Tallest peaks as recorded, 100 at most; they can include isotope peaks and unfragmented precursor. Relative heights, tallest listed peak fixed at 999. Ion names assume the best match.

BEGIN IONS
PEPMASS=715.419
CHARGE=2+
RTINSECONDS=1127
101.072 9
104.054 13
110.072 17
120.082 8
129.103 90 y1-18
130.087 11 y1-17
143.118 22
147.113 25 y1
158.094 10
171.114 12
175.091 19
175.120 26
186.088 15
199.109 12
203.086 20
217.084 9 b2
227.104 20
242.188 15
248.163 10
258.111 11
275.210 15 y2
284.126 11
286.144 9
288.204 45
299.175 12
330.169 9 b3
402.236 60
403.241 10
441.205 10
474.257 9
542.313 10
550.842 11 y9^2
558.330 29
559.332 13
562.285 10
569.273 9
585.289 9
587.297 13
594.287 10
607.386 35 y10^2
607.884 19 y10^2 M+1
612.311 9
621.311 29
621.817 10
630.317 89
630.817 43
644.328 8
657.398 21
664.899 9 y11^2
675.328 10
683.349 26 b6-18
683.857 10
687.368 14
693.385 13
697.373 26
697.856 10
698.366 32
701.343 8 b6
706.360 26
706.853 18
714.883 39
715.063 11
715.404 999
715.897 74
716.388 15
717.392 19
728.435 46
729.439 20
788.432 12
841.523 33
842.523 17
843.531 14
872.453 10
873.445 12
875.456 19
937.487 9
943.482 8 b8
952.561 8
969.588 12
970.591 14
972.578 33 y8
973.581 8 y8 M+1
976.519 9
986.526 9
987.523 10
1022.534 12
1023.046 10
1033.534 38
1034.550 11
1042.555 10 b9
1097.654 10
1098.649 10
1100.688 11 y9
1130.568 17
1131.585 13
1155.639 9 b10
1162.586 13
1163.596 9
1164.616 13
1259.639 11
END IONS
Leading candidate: TDLKENLEVLKK
Confidence in the match: 0.99
Alternative assignments: none found
Molecular formula: C63H112N16O21 | Theoretical neutral mass: 1428.8188 Da | Bonds covered: 9 of 11 | Taxon: Methanococcus maripaludis | Measured neutral mass: 1428.823 Da

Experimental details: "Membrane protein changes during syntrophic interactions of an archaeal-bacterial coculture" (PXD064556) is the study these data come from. The study covers Nitratidesulfovibrio vulgaris str. Hildenborough and Methanococcus maripaludis S2. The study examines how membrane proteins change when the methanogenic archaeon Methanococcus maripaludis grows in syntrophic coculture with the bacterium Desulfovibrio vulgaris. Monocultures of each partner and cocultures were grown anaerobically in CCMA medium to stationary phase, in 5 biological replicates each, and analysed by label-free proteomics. The sample: material: whole cells; medium: CCMA medium, anaerobic, 37 °C; time: stationary phase. The digest was prepared with trypsin. Instrument: Orbitrap Exploris 480, HCD.